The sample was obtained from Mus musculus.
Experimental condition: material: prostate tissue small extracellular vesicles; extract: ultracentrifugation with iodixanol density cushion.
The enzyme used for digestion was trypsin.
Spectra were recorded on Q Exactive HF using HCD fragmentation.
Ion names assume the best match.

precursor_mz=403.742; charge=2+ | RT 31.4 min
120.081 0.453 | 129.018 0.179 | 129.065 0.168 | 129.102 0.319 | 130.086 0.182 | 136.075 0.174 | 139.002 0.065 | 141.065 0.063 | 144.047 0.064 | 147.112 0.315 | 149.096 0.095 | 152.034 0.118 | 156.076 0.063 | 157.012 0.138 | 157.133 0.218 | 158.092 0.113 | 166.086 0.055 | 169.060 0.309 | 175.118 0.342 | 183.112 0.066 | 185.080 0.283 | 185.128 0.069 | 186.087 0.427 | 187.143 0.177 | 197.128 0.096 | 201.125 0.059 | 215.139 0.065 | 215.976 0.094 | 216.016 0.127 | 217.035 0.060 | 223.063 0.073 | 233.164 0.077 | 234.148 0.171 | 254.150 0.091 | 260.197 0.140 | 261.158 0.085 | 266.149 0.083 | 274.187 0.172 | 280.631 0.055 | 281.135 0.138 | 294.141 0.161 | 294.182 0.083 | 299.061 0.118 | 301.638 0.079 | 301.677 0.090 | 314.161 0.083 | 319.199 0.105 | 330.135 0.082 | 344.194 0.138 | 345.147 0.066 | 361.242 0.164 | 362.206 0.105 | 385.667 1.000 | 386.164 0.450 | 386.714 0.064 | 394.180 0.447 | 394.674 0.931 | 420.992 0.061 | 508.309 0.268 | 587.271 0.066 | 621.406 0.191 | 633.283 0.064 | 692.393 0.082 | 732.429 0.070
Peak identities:
mz,ion
147.112,y1+ +K
260.197,y2+ +L
361.242,y3+ +T
508.309,y4+ +F
186.087,b2+ +GQ
129.102,y1-H2O+
130.086,y1-NH3+
732.429,y6-NH3+
169.060,b2-NH3+
158.092,a2+
344.194,int IFT-H2O
362.206,int IFT
120.081,imm. F
Putative IDs:
1. GQIFTLK: 0.98
Modified residues: none; Molecular formula: C38H63N9O10; Theoretical neutral mass: 805.4698 Da; Matched intensity: 27%; Cleavages seen: 5 of 6; Protein match: Protein-glutamine gamma-glutamyltransferase 4 (Tgm4, Q8BZH1); Measured neutral mass: 805.469 Da; Residues whose order the peaks leave open: G1-Q2